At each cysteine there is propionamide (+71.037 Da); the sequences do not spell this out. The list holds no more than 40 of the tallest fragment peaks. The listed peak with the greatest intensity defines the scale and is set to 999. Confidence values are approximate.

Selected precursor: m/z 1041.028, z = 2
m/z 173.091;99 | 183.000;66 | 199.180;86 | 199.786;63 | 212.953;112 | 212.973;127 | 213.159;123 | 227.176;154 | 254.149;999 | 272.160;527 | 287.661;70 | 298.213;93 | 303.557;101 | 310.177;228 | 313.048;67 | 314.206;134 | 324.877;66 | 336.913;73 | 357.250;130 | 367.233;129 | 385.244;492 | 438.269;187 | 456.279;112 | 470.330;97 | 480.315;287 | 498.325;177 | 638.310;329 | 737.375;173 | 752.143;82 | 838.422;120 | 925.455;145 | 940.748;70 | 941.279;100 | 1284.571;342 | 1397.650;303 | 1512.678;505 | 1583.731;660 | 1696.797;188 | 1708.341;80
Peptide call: ATVLLADIN[Ammonia-loss]DFSTVNDVYK
How sure: medium
Ion assignments: 254.149 b3-H2O+, 1583.731 y14+, 272.160 b3+, 1512.678 y13+, 385.244 b4+, 1284.571 y11+, 638.310 y5+, 1397.650 y12+, 480.315 b5-H2O+, 310.177 y2+, 1696.797 y15+, 498.325 b5+, 737.375 y6+, 227.176 internal LL, 925.455 y8+, 314.206 internal TVL, 357.250 a4+, 367.233 b4-H2O+, 213.159 internal VL, 838.422 y7+, 173.091 b2+, 470.330 a5+, 298.213 internal LLA, 199.180 internal LL-CO

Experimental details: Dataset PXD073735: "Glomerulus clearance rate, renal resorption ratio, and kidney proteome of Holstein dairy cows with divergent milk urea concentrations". The sample is from Bos taurus. Sample conditions: strain: German Holstein; material: kidney cortex and medulla; medium: total mixed ration, 15% crude protein. The protease here was trypsin. Instrument used: Q Exactive HF.